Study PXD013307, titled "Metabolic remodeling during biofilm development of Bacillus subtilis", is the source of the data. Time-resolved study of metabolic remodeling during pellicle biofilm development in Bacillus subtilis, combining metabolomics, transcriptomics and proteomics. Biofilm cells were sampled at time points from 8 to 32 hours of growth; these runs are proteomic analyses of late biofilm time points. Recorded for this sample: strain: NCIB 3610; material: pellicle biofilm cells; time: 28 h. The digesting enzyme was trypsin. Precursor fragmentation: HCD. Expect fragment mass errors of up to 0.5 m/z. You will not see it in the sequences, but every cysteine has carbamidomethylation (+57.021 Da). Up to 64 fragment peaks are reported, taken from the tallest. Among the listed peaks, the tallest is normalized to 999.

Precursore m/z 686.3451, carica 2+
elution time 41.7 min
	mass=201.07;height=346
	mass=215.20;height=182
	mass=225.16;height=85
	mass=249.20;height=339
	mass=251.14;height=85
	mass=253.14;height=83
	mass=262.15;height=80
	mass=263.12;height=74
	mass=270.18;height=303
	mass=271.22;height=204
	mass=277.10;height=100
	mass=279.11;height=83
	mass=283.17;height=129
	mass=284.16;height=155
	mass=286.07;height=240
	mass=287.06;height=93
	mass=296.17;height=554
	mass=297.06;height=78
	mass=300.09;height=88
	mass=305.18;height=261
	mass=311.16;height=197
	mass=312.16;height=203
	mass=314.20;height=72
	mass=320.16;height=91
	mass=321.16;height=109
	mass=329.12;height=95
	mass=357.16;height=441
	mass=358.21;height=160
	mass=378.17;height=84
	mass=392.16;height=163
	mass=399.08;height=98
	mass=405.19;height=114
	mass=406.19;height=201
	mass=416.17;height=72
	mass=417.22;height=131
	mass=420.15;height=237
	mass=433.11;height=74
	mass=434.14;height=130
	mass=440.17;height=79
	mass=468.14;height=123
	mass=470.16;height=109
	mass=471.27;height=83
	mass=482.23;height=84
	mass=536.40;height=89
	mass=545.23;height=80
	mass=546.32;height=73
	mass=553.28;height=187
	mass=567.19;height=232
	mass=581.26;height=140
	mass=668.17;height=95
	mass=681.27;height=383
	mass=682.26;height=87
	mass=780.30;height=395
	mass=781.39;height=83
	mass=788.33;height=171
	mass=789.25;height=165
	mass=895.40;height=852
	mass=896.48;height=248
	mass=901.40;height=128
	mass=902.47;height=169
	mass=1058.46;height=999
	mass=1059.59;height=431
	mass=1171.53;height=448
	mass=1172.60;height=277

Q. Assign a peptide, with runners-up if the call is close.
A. VTLYDVNFDSAK
Chance of being right: 0.99
Alternative assignments: none

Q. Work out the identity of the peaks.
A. 305.18 is y3 | 420.15 is y4 | 567.19 is y5 | 681.27 is y6 | 780.30 is y7 | 895.40 is y8 | 1058.46 is y9 | 1171.53 is y10 | 201.07 is b2 | 314.20 is b3 | 296.17 is b3-H2O | 788.33 is b7-NH3 | 286.07 is a3 | 682.26 is y6 isotope | 781.39 is y7 isotope | 896.48 is y8 isotope | 1059.59 is y9 isotope | 1172.60 is y10 isotope

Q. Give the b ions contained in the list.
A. b2 and b3.

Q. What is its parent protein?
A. Phage-like element PBSX protein XkdM (xkdM, P54332), residues 104 to 115 (shared; other genes: 1).

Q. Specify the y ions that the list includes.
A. y3, y4, y5, y6, y7, y8, y9 and y10.

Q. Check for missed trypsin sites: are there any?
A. No, none.